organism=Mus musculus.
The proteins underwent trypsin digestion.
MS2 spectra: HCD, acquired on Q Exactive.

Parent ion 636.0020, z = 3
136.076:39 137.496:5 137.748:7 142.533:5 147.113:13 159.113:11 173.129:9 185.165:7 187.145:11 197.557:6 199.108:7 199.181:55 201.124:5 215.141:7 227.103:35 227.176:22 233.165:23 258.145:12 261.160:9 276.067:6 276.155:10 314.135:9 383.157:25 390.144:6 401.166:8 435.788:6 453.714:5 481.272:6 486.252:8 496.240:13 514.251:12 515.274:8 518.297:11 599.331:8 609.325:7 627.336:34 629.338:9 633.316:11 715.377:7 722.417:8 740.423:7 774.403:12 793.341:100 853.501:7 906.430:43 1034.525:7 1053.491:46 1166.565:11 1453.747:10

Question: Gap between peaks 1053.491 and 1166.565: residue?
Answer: The gap amounts to 113.074; the matching residue is leucine or isoleucine (L/I) at residue mass 113.084.

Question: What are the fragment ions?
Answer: 147.113 (y1 +K); 276.155 (y2 +E); 633.316 (y5 +DLQ[+0.9840]); 793.341 (y6 +C[+57.0215]); 906.430 (y7 +L); 453.714 (y7^2); 1053.491 (y8 +F); 1166.565 (y9 +L); 1453.747 (y12 +SSI); 227.176 (b2 +IL); 627.336 (b6); 740.423 (b7 +I); 853.501 (b8 +L); 258.145 (y2-H2O); 609.325 (b6-H2O); 722.417 (b7-H2O); 199.181 (a2); 173.129 (int. SI-CO); 199.108 (int. PE-CO); 201.124 (int. SI); 227.103 (int. PE); 233.165 (int. LF-CO); 261.160 (int. LF); 276.067 (int. C[+57.0215]D); 314.135 (int. PES); 401.166 (int. PESS); 514.251 (int. PESSI)

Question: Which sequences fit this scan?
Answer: ILPESSILFLC[+57.0215]DLQ[+0.9840]EK
Confidence in the match: strong, 95%

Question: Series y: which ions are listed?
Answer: y1, y2, y5, y6, y7, y8, y9 and y12.

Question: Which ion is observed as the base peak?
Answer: The peak at m/z 793.341 is y6: the last 6 residues (CDLQEK), charge 1+.

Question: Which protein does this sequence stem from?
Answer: Isochorismatase domain-containing protein 2A (Isoc2a, P85094), residues 11 to 26.

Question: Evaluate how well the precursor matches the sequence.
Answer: The calculated m/z is 636.0008, so the error is +1.9 ppm.